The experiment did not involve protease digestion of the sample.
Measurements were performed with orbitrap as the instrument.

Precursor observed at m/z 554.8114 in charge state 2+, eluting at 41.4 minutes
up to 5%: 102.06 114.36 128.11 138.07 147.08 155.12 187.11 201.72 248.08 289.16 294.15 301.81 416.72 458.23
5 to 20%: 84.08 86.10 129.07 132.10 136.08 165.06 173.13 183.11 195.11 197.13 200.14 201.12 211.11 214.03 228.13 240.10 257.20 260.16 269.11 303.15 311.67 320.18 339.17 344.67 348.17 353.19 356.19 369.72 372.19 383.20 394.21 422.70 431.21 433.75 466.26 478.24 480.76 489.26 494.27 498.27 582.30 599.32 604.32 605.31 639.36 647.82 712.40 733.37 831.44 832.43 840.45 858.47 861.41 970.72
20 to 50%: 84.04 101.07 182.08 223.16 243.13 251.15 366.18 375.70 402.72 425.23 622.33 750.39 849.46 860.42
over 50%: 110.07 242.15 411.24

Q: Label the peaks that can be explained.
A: 132.10 [y(1)], 260.16 [y(2)], 858.47 [y(7)], 251.15 [b(2)], 366.18 [b(3)], 494.27 [b(4)], 622.33 [b(5)], 311.67 [b(5)^2+], 750.39 [b(6)], 375.70 [b(6)^2+], 849.46 [b(7)], 425.23 [b(7)^2+], 489.26 [b(8)^2+], 242.15 [y(2)-18], 243.13 [y(2)-17], 348.17 [b(3)-18], 604.32 [b(5)-18], 605.31 [b(5)-17], 303.15 [b(5)-17^2+], 733.37 [b(6)-17], 832.43 [b(7)-17], 416.72 [b(7)-17^2+], 480.76 [b(8)-17^2+], 223.16 [a(2)], 200.14 [int(QV-28)], 228.13 [int(QV)], 356.19 [int(QQV)], 372.19 [int(DKQ)], 84.04 [imm(Q-17)], 84.08 [imm(K-17)], 86.10 [imm(L/I)], 101.07 [imm(Q)], 110.07 [imm(H)]

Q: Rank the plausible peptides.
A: HLDKQQVQL
Assignment confidence: firm

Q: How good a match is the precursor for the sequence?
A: Referenced to the computed m/z of 554.8091, the error is +4.1 ppm.

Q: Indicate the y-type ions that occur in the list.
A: y1, y2 and y7.